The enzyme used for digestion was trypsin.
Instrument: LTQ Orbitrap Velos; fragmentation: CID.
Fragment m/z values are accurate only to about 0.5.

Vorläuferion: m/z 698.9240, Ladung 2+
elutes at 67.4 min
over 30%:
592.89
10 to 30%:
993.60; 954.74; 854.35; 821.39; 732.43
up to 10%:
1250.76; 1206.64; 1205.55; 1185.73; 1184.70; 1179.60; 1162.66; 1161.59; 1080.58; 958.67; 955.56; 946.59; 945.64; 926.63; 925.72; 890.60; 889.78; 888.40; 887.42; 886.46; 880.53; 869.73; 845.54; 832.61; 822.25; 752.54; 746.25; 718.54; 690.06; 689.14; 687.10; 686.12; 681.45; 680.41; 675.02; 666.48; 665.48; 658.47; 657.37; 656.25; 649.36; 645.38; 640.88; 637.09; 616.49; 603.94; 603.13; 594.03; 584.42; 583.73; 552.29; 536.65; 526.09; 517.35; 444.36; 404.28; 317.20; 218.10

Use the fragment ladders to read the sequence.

The 2+ precursor at m/z 698.9240 corresponds to a neutral mass of 1395.833 Da.

y series from the C-terminal end, starting value H2O + H+ (19.018):
y 317.20: +298.18 = unidentified residues
y 404.28: +87.08 = S
y 517.35: +113.07 = L/I
y 645.38: +128.03 = K/Q
y 732.43: +87.05 = S
y 845.54: +113.11 = L/I
y 958.67: +113.13 = L/I
y 1184.70: +226.03 = a gap consistent with E + P, or L/I + L/I
Delta mass, final y ion to intact peptide (MH+): 212.14 = a gap consistent with D + P, or L/I + V

b ladder as read from the N-terminus, with a proton (1.007) as the base:
b 552.29: +551.28 = unidentified residues
b 665.48: +113.19 = L/I
b 880.53: +215.05 = a gap consistent with K/Q + S, or N + T
b 993.60: +113.07 = L/I
b 1080.58: +86.98 = S
b 1179.60: +99.02 = V
b 1250.76: +71.16 = A
Last b -> MH+ - H2O (whole peptide): 128.07 = K/Q

Putting the steps together: <212.14><226.03>LLS(K/Q)LSVA(K/Q). This is not a full sequence. L stands for leucine or isoleucine, which have the same mass.

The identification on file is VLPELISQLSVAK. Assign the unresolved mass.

212.14 Da is VL, whose residues add up to 212.152.
226.03 Da is PE, whose residues add up to 226.095.
Calculated mass 1395.834 Da; observed 1395.833 Da.

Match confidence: 0.99
Interpreted peaks: 317.20 is y3 | 404.28 is y4 | 517.35 is y5 | 552.29 is b5 | 592.89 is y11^2+ | 645.38 is y6 | 649.36 is y12^2+ | 665.48 is b6 | 666.48 is b6 isotope | 690.06 is precursor-H2O^2+ | 732.43 is y7 | 845.54 is y8 | 880.53 is b8 | 958.67 is y9 | 993.60 is b9 | 1080.58 is b10 | 1161.59 is b11-H2O | 1179.60 is b11 | 1184.70 is y11 | 1185.73 is y11 isotope | 1250.76 is b12